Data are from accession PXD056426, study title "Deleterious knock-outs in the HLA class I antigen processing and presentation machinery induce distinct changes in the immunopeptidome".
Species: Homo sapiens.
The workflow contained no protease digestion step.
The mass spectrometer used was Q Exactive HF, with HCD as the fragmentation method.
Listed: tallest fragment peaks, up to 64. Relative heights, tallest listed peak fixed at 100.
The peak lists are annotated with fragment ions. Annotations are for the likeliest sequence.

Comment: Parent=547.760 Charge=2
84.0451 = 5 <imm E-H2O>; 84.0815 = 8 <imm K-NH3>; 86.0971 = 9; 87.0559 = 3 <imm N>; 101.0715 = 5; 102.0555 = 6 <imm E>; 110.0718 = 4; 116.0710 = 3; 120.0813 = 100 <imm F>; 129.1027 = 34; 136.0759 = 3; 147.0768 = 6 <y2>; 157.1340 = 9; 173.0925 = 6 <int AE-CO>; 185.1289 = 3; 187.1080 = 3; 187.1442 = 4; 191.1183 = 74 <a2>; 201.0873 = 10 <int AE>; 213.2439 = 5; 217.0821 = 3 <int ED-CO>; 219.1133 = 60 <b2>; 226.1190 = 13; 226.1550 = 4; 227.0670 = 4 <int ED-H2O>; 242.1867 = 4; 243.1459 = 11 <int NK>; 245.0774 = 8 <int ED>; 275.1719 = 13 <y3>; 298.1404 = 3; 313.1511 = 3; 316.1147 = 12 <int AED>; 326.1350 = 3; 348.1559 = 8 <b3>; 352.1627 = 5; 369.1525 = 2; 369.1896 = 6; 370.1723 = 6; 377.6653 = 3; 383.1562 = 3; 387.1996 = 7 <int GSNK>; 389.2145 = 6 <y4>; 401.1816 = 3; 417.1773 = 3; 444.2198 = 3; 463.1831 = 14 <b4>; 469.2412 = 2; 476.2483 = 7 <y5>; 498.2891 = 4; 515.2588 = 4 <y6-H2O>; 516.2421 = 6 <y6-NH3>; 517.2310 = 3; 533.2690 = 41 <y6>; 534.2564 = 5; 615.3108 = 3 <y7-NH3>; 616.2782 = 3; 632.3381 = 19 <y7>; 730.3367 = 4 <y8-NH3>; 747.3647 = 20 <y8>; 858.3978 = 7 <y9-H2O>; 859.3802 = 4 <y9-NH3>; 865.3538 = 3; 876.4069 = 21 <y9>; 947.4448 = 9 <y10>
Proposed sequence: FAEDVGSNKGA
P(correct): 0.99
Competing matches: -
Modified residues: none; Chemical formula: C46H71N13O18; Bonds covered: 9 of 10; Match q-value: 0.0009; From protein: Amyloid-beta precursor protein (APP, P05067); Protein's organism: Homo sapiens; Order not fixed by the main ion series: G10-A11